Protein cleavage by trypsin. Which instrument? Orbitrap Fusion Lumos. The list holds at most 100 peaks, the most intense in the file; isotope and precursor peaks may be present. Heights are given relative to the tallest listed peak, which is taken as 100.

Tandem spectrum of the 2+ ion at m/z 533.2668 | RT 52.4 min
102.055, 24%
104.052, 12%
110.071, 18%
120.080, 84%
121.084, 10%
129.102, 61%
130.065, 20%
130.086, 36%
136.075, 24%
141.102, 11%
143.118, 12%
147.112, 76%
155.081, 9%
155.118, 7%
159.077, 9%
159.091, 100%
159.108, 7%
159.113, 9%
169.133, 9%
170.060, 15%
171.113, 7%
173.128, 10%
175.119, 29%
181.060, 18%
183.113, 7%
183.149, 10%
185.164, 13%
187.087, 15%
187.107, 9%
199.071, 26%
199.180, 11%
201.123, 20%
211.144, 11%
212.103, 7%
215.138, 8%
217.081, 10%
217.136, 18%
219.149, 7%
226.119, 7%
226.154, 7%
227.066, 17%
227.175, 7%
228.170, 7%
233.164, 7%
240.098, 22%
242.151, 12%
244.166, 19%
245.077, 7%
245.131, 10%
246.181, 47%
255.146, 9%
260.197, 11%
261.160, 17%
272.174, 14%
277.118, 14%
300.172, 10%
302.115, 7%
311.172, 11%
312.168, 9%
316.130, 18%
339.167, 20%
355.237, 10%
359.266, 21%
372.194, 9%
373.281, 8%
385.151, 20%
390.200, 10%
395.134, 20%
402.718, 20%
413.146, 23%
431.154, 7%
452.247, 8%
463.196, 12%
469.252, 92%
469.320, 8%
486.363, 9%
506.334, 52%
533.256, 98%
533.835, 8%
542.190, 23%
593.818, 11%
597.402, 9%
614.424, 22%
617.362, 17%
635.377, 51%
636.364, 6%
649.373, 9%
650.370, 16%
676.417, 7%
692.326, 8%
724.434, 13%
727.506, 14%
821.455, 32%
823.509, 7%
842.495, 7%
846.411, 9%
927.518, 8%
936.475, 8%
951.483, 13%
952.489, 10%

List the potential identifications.
EDWEFLVK, 99%

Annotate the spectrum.
147.112 is y1 | 246.181 is y2 | 359.266 is y3 | 506.334 is y4 | 635.377 is y5 | 821.455 is y6 | 936.475 is y7 | 245.077 is b2 | 431.154 is b3 | 129.102 is y1-H2O | 130.086 is y1-NH3 | 228.170 is y2-H2O | 617.362 is y5-H2O | 402.718 is y6-NH3++ | 227.066 is b2-H2O | 413.146 is b3-H2O | 542.190 is b4-H2O | 102.055 is a1 | 217.081 is a2 | 372.194 is EFL-H2O internal | 390.200 is EFL internal | 463.196 is WEF internal | 120.080 is immonium F | 159.091 is immonium W | 121.084 is immonium F M+1